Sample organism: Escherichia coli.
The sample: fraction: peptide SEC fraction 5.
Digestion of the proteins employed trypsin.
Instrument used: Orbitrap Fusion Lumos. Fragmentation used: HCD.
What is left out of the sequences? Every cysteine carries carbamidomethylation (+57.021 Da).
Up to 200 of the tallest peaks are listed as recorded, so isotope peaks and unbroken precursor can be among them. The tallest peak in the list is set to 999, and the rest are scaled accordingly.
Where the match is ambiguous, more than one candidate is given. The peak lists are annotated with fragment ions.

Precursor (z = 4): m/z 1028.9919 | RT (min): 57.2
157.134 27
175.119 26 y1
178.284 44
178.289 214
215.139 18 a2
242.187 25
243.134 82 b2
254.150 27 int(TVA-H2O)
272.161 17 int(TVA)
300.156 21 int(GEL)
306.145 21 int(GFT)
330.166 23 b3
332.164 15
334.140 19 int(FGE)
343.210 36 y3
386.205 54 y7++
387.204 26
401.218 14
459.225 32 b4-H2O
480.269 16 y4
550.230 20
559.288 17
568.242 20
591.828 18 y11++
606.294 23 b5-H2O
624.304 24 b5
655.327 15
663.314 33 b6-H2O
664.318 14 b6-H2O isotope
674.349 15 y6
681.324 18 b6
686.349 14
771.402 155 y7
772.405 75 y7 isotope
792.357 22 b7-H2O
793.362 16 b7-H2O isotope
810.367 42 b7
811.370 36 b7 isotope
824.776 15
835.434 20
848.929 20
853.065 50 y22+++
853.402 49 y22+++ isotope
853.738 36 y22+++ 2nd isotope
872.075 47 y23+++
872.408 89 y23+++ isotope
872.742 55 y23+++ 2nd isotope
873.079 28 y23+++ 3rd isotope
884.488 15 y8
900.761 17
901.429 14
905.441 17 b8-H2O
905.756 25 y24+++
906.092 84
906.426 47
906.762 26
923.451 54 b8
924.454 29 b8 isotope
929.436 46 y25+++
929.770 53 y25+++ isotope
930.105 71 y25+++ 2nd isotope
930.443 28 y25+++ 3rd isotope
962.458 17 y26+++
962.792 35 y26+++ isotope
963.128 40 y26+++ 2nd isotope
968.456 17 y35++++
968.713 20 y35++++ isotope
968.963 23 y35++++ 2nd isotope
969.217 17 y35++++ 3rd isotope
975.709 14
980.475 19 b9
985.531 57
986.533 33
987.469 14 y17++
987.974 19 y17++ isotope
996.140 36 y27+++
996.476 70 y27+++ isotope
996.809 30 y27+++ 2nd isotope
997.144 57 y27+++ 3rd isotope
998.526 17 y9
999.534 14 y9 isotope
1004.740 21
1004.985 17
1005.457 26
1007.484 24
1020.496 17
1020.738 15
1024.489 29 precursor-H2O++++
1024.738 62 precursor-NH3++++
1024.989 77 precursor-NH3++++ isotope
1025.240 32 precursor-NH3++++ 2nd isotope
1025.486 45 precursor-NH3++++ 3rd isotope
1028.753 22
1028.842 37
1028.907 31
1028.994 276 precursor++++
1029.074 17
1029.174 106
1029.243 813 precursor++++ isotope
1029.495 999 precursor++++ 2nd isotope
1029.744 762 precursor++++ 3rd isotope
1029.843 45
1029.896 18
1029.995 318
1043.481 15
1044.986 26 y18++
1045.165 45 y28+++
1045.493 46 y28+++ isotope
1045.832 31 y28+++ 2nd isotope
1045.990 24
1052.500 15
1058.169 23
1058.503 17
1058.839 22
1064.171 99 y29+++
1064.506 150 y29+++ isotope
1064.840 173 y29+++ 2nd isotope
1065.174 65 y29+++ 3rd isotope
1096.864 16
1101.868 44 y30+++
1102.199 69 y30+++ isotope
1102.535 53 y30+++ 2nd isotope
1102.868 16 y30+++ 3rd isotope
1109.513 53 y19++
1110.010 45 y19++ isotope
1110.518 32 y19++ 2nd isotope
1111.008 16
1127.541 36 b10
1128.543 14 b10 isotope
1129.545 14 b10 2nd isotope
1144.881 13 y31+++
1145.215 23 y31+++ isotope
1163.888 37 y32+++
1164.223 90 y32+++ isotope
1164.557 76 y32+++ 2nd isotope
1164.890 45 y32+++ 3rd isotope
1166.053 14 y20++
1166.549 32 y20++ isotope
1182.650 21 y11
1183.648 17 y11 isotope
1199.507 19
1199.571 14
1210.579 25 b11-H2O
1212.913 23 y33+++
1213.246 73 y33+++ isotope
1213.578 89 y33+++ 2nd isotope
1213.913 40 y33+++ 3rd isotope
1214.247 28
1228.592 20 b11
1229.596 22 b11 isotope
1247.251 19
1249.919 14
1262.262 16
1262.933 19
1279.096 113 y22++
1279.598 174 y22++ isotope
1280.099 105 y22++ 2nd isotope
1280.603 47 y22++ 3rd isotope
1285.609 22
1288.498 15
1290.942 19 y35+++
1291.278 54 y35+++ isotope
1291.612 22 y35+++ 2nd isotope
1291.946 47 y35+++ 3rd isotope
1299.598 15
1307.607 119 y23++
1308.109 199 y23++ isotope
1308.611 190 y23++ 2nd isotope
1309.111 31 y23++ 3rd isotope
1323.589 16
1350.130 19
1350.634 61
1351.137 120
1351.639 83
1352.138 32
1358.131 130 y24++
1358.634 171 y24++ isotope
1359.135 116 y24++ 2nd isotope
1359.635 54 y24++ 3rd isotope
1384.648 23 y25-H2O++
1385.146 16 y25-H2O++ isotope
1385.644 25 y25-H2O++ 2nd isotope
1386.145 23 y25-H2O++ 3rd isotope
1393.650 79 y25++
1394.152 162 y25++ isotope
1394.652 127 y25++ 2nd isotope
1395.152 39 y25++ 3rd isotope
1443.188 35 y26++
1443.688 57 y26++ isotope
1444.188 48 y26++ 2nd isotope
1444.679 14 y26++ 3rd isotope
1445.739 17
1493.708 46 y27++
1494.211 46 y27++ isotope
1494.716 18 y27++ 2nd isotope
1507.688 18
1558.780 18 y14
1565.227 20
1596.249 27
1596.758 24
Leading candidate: IESFFGELGFTVATGPEIEDDYHNFDALNIPGHHPAR
Assignment confidence: 0.99
Molecular formula: C187H266N48O58; Monoisotopic mass: 4111.9341 Da; Matched intensity: 80%; Bond coverage: 27 of 36; Protein: Phenylalanine--tRNA ligase alpha subunit (pheS, P67037); Species: Escherichia coli; Observed mass: 4111.938 Da